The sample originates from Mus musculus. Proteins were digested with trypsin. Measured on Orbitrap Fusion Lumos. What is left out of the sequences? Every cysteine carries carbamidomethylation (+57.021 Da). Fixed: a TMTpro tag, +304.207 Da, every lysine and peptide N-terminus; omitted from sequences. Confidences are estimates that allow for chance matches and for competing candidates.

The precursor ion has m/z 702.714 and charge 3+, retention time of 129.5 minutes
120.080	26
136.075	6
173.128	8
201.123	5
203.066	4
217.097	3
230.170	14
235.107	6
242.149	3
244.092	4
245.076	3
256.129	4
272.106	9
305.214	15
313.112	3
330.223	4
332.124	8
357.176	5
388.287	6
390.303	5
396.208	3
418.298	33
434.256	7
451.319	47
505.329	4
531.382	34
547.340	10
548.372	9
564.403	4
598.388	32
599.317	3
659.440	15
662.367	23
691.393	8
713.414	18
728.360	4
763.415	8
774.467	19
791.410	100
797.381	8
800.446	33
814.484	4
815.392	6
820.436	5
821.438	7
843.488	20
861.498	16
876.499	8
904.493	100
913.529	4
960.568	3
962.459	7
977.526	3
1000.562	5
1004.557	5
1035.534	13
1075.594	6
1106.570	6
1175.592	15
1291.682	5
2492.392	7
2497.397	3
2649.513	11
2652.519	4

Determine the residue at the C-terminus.
Residue: lysine (K).

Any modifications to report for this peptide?
None.

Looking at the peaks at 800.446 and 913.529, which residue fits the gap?
Gap: 113.083 | Match: leucine or isoleucine (L/I) | Residue mass: 113.084

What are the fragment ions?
[(451.319, "y1"), (598.388, "y2"), (713.414, "y3"), (800.446, "y4"), (913.529, "y5"), (1000.562, "y6"), (434.256, "b1"), (547.340, "b2"), (662.367, "b3"), (791.410, "b4"), (904.493, "b5"), (1035.534, "b6"), (1106.570, "b7"), (1175.592, "b8-H2O"), (763.415, "a4"), (876.499, "a5"), (173.128, "int(SL-CO)"), (201.123, "int(SL)"), (203.066, "int(SD)"), (245.076, "int(DE)"), (120.080, "immonium F"), (305.214, "whole tag")]

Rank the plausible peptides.
ELDELMASLSDFK
Conf.: 99%

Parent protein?
Paxillin (Pxn, Q8VI36), residues 265 to 277.

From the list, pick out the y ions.
y1, y2, y3, y4, y5 and y6.

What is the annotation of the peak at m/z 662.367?
The peak at m/z 662.367 is assigned to b3, which represents the first 3 residues (ELD), charge 1+.